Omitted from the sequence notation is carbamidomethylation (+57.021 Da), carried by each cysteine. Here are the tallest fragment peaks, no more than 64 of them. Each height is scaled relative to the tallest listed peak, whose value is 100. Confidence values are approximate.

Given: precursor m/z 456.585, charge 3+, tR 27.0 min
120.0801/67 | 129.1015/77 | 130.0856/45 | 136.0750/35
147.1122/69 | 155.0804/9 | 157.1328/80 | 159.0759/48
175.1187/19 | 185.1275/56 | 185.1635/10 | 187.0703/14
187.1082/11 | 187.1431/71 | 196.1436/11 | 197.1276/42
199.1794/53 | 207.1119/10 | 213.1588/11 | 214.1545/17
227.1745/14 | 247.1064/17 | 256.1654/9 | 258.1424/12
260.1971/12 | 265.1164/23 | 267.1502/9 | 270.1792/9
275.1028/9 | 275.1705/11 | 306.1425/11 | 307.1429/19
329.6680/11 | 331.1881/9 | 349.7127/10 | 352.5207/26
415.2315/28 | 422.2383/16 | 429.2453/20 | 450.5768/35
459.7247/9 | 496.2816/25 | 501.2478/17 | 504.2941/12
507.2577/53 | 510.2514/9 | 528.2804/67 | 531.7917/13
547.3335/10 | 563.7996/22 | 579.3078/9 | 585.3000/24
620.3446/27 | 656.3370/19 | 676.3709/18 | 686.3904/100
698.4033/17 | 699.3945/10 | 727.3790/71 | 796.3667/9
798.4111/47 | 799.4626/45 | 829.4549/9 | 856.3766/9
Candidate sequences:
1. QLAPEHLM[Oxidation]TAIK (confidence 99%)
Chemical formula: C60H102N16O18S; Calculated mass: 1366.7279 Da; Protein match: Exportin-2 (xpo-2, Q965V4); Location: 481-492; Neutral mass: 1366.733 Da; Residues whose order the peaks leave open: P4-E5, H6-L7, M8-A10
Assigned peaks:
- y1-H2O, 129.1015
- y1-NH3, 130.0856
- y1, 147.1122
- a2, 214.1545
- y2, 260.1971
- b6-H2O²⁺, 329.6680
- y9³⁺, 352.5207
- y7²⁺, 415.2315
- parent-H2O³⁺, 450.5768
- b8-H2O²⁺, 459.7247
- y9-CH4SO²⁺, 496.2816
- b9-H2O²⁺, 510.2514
- y9²⁺, 528.2804
- y10²⁺, 563.7996
- y5, 579.3078
- y11²⁺, 620.3446
- y7, 829.4549

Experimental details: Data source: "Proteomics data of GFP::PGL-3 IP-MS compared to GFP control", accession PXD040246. Species sampled: Caenorhabditis elegans. Conditions of this sample: material: embryos; treatment: heat stress (26 °C); extract: GFP-Trap immunoprecipitation. The peptides come from proteins digested with trypsin. Mass spectrometer: Orbitrap Exploris 480. Fragmentation method: HCD.